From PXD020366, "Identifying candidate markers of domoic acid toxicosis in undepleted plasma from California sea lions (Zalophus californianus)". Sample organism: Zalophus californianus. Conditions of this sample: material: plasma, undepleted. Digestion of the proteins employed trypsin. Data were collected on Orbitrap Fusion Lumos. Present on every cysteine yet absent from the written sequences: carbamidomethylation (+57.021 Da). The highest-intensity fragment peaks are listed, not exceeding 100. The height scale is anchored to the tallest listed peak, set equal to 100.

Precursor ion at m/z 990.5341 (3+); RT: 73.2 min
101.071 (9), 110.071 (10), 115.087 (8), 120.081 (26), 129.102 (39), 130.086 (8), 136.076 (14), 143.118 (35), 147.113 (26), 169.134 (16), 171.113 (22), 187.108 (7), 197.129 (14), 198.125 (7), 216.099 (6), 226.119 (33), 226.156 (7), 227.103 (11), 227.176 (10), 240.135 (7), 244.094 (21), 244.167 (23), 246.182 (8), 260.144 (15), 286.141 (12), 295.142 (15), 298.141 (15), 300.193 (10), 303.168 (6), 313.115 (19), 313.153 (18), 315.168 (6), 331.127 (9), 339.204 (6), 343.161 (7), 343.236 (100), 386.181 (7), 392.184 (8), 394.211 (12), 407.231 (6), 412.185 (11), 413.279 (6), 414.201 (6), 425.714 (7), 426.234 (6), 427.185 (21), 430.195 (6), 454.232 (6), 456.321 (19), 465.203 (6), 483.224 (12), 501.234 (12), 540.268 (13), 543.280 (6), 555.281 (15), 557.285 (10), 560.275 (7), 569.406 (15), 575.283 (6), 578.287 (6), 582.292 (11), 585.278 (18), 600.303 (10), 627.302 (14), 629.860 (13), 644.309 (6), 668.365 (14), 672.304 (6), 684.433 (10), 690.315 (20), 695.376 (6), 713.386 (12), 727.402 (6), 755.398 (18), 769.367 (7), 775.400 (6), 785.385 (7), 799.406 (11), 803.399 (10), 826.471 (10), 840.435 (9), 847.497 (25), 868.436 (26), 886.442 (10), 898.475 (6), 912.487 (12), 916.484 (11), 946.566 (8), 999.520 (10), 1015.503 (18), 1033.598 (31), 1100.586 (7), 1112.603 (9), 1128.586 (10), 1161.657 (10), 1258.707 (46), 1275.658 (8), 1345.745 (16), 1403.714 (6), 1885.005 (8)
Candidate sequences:
1. AVDQSVLLMKPEAELSPQSVYDLLPVK (confidence 0.99)
PTMs: none; Formula: C134H221N31O42S; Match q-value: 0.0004; Measured neutral mass: 2968.580 Da; Order not fixed by the main ion series: A1-V2, M9-K10, P11-L15
Fragment ions: 101.071 Q immonium, 129.102 y1-H2O+, 130.086 y1-NH3+, 136.076 Y immonium, 143.118 a2+, 147.113 y1+, 171.113 b2+, 246.182 y2+, 286.141 b3+, 295.142 int(SPQ-H2O), 298.141 int(PEA), 300.193 int(SVL), 313.115 int(DQS-H2O), 313.153 int(SPQ), 315.168 int(QSV), 331.127 int(DQS), 343.161 int(VDQ), 343.236 y3+, 392.184 int(YDL), 413.279 int(SVLL), 414.201 b4+, 426.234 int(KPEA), 427.185 int(PEAE), 430.195 int(VDQS), 456.321 y4+, 465.203 int(SVYD), 483.224 b5-H2O+, 501.234 b5+, 540.268 int(PEAEL), 569.406 y5+, 575.283 int(PQSVY), 582.292 b6-H2O+, 600.303 b6+, 627.302 int(PEAELS), 629.860 y11++, 684.433 y6+, 690.315 int(PQSVYD), 695.376 b7-H2O+, 713.386 b7+, 826.471 b8+, 847.497 y7+, 946.566 y8+, 1033.598 y9+, 1161.657 y10+, 1258.707 y11+, 1345.745 y12+, 1885.005 y17+